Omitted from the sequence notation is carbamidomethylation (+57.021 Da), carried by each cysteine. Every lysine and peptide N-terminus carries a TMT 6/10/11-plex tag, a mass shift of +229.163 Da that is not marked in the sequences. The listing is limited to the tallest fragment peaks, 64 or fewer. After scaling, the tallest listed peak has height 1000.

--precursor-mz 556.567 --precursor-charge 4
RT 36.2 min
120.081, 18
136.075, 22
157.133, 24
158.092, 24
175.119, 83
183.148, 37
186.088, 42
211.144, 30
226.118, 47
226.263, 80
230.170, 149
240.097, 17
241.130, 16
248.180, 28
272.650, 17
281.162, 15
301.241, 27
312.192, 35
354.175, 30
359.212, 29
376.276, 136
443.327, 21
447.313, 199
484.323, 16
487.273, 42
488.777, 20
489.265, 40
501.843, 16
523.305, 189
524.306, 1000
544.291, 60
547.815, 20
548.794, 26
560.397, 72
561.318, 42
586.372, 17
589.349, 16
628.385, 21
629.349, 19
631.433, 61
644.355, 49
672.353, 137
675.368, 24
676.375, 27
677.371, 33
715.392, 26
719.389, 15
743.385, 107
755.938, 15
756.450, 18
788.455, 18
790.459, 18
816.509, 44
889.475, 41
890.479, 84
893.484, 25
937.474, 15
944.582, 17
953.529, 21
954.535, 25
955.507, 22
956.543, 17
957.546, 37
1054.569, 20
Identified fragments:
ion	m/z
tag ion	230.170
PIT internal	312.192
PQQ internal	354.175
b1+	359.212
y1+	376.276
y2+	447.313
b2+	487.273
b3+	544.291
y3+	560.397
y4+	631.433
a4+	644.355
b4+	672.353
a5+	715.392
b5+	743.385
y6+	816.509
y7+	944.582
b7+	953.529
b7+ 13C	954.535
b8+	1054.569
Putative IDs:
1. EQGQAPITPQQGQALAK [0.99]
Formula: C91[13C]8H165N25[15N]2O30; Monoisotopic mass: 2222.2425 Da; Cleavages seen: 13 of 16; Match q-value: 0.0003; Protein's organism: Homo sapiens; Stretches of unproven order: P6-I7, P9-Q10, G12-Q13

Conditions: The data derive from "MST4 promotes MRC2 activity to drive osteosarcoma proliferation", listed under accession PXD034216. The sample analysed here came from Homo sapiens. Sample details: strain: SaOS-2; material: osteosarcoma cells; tmt mix: MST4 overexpression and empty vector control, three replicates each. Digested with trypsin. These are HCD spectra acquired on Orbitrap Fusion.